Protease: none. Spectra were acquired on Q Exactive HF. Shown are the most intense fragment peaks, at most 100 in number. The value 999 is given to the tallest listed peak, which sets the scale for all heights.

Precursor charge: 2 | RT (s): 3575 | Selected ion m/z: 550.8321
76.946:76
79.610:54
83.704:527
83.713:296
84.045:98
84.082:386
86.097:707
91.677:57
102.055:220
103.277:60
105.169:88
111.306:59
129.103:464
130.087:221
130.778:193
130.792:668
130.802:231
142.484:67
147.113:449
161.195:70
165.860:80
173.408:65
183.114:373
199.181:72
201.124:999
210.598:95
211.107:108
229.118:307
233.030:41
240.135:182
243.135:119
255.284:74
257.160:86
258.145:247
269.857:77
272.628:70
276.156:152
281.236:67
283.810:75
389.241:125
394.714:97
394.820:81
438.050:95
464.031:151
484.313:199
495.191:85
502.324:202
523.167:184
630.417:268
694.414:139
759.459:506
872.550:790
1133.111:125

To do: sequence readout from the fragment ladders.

Precursor m/z 550.8321, charge 2+, neutral mass 1099.650 Da.

y-ion ladder, read starting at the C-terminus, from H2O plus a proton (19.018):
y1 147.113: +128.095 = K
y2 276.156: +129.043 = E
y3 389.241: +113.085 = L/I
y4 502.324: +113.083 = L/I
y5 630.417: +128.093 = K
y6 759.459: +129.042 = E
y7 872.550: +113.091 = L/I
Gap from the last y ion to MH+: 228.11 = a gap that may be D + L/I, or E + V, or M + P (this step gives no order)

The steps fix (228.11 Da)LEKLLEK, where a mass stands for residues that they leave open. Each L may be isoleucine.

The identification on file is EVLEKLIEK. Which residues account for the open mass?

228.11 = EV (calculated 228.111)
Peptide mass: 1099.649 Da (calculated).

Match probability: 0.99
Interpreted peaks:
201.124	a2
872.550	y7
86.097	immonium L/I
759.459	y6
129.103	y1-H2O
147.113	y1
84.082	immonium K-NH3
229.118	b2
630.417	y5
258.145	y2-H2O
130.087	y1-NH3
102.055	a1
502.324	y4
484.313	y4-H2O
276.156	y2
694.414	b6-H2O
389.241	y3
243.135	internal LE
211.107	b2-H2O
84.045	immonium E-H2O